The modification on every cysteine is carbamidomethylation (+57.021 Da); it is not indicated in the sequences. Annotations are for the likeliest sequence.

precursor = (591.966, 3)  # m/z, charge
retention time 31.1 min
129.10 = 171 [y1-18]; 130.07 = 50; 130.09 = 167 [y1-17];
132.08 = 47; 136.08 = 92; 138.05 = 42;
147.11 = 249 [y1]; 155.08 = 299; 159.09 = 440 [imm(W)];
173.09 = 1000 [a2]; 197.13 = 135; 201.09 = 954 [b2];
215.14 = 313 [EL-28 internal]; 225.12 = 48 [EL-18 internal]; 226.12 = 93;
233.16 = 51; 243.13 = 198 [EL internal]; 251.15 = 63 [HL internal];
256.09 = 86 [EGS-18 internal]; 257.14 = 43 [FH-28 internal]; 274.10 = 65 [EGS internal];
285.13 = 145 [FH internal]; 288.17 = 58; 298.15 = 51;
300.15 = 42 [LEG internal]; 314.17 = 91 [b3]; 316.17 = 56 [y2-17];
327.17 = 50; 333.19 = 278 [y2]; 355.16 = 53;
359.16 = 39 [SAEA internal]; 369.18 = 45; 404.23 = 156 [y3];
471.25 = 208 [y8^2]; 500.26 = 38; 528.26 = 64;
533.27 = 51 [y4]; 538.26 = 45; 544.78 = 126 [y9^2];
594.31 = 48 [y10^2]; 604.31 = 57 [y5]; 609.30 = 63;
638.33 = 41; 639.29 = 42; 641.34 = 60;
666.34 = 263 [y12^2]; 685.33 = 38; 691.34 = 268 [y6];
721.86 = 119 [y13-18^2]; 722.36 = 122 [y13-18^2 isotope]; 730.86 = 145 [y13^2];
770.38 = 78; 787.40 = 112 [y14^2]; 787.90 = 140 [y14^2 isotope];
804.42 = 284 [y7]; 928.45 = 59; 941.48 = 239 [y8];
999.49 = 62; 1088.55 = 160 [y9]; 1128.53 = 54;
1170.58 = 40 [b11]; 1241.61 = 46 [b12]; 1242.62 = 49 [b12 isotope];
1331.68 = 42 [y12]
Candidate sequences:
1. AELEGSVFHLSAEAWK (confidence 0.99)
Modified residues: none; Monoisotopic mass: 1772.8733 Da; Intensity explained: 81%; Backbone bonds with an ion: 13 of 15; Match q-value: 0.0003

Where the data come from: Digested with trypsin. The spectra come from Q Exactive, and fragmentation was by HCD.